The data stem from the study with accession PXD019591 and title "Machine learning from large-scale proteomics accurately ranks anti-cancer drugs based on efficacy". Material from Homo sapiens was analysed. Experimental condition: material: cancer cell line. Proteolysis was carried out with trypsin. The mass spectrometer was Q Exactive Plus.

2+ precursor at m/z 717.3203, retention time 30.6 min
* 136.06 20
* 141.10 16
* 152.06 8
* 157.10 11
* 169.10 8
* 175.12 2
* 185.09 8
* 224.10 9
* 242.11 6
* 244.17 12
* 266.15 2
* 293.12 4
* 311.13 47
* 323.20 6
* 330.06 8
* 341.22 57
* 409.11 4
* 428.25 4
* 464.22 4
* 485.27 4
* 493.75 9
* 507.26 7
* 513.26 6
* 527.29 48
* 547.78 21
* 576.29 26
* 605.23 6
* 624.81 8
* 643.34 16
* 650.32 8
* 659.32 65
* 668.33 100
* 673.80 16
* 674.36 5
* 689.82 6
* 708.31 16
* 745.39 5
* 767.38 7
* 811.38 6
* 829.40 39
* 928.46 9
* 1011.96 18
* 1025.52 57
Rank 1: SPGS[Phospho]PVGEGTGSPPK
Est. probability: 99%
Also possible: none found
Mods: phosphorylation on S4
Elemental formula: C57H93N16O25P
Share of listed intensity explained: 68%
Order not shown by the fragments: G7-E8, G9-T10, P14-K15
Fragment assignments:
- 244.17: y2
- 341.22: y3
- 428.25: y4
- 485.27: y5
- 643.34: y7
- 829.40: y9
- 928.46: y10
- 1025.52: y11
- 513.26: y11++
- 673.80: y14++
- 185.09: b2
- 242.11: b3
- 409.11: b4
- 605.23: b6
- 323.20: y3-H2O
- 811.38: y9-H2O
- 547.78: y12-H3PO4++
- 576.29: y13-H3PO4++
- 624.81: y14-H3PO4++
- 224.10: b3-H2O
- 311.13: b4-H3PO4
- 507.26: b6-H3PO4
- 157.10: a2
- 668.33: prec-H3PO4++
- 708.31: prec-H2O++